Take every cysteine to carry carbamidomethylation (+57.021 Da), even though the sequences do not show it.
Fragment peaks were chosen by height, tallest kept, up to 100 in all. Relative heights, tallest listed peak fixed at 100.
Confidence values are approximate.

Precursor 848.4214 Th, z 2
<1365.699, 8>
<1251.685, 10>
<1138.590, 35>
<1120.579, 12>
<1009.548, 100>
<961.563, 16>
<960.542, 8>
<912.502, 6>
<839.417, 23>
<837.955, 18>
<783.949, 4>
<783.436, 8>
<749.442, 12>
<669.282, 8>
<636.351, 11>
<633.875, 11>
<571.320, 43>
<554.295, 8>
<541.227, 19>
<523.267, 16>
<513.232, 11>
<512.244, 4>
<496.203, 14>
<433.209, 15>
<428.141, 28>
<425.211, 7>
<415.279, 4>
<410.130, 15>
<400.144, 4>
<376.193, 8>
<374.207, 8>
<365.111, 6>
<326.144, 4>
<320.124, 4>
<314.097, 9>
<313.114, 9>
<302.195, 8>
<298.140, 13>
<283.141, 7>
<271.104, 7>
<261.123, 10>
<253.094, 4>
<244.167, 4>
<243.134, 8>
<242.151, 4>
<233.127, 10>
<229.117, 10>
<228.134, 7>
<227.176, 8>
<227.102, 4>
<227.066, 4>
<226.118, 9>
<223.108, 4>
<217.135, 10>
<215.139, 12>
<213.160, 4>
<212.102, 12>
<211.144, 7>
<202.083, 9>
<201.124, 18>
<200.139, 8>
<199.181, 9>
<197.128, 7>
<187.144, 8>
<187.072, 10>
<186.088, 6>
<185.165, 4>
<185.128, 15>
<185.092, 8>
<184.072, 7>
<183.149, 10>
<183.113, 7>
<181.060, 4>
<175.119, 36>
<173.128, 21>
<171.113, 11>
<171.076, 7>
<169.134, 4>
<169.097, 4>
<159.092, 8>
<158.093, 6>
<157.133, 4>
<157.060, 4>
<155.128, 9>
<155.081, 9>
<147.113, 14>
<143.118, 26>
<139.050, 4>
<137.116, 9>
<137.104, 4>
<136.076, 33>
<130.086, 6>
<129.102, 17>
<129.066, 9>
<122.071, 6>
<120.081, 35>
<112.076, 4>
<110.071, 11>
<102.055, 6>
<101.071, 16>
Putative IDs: {"QN[Deamidated]SNIEPYLIFSNR": "98%"}
PTMs: deamidation on N2
Calculated monoisotopic mass: 1694.8264 Da
Error: +1.1 ppm
Explained intensity: 40%
Backbone bonds with an ion: 10 of 13
Protein's organism: Homo sapiens
Order not shown by the fragments: Q1-S3, S12-N13
Assignments:
175.12	y1+
376.19	y3+
523.27	y4+
636.35	y5+
749.44	y6+
912.50	y7+
1009.55	y8+
1138.59	y9+
1251.69	y10+
1365.70	y11+
158.09	y1-NH3+
1120.58	y9-H2O+
227.07	b2-NH3+
313.11	b3-H2O+
314.10	b3-NH3+
428.14	b4-NH3+
541.23	b5-NH3+
669.28	b6-H2O+
101.07	a1+
839.42	precursor-H2O++
374.21	internal PYL
102.06	immonium E
120.08	immonium F
136.08	immonium Y

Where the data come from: In terms of species, the sample is from Homo sapiens. Enzyme: trypsin. For these spectra the fragmentation method was HCD.